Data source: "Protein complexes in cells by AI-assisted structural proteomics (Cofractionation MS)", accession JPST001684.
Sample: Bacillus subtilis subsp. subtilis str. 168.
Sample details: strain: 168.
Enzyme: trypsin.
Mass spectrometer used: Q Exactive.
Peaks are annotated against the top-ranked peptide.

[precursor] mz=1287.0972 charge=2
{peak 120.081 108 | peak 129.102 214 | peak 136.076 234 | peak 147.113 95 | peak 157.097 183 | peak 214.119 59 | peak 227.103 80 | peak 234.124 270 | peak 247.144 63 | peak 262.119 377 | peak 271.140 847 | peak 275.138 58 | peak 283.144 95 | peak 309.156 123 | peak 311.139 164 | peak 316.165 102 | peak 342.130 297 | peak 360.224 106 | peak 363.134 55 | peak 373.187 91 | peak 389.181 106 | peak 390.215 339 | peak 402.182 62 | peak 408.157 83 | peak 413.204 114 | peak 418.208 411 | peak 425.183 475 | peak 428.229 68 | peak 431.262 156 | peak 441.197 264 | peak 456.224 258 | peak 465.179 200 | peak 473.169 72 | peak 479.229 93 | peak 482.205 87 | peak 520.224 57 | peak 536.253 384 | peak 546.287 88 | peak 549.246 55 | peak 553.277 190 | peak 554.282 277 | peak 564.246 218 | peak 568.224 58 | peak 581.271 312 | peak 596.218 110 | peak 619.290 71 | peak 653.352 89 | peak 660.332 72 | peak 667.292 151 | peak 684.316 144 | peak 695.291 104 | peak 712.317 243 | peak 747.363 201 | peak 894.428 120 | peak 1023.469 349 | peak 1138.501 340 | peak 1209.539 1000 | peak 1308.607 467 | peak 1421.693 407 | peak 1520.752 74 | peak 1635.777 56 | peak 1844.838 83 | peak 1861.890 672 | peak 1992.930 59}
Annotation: no ion series assigned
Candidate: none found
Measured neutral mass: 2572.180 Da